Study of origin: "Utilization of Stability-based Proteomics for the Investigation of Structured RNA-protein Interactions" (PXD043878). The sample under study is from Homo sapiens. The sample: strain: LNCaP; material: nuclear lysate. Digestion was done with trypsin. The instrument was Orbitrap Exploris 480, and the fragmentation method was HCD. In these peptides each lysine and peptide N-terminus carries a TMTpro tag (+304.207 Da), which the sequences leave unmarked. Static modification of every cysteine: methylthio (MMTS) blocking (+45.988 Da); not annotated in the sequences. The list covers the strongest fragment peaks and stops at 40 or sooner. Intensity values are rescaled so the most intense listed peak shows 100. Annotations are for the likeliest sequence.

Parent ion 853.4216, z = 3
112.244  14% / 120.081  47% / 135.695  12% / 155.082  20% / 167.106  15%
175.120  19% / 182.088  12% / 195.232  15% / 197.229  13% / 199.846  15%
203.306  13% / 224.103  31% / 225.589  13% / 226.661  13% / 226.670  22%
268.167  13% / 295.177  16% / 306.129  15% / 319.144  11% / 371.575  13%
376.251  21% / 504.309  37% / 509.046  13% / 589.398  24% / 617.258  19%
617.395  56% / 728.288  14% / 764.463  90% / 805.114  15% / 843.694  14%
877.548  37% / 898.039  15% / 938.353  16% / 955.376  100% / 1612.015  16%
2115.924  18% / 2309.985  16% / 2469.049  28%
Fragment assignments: imm(F) at 120.081; int(PG) at 155.082; y1+ at 175.120; int(LPG) at 268.167; b1+ at 376.251; b3+ at 504.309; a4+ at 589.398; b4+ at 617.395; b5+ at 764.463; b6+ at 877.548; y8-NH3+ at 938.353; y8+ at 955.376
Top candidate: AAGLFLPGSVGITDPCESGNFR (fairly confident, 90%)
PTMs: only the fixed ones
Chemical formula: C106[13C]7H177N27[15N]2O34S2
Intensity explained: 54%
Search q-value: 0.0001
Termini: one end was not made by the enzyme
Order taken from the database: A2-G3, P7-D14, P15-F21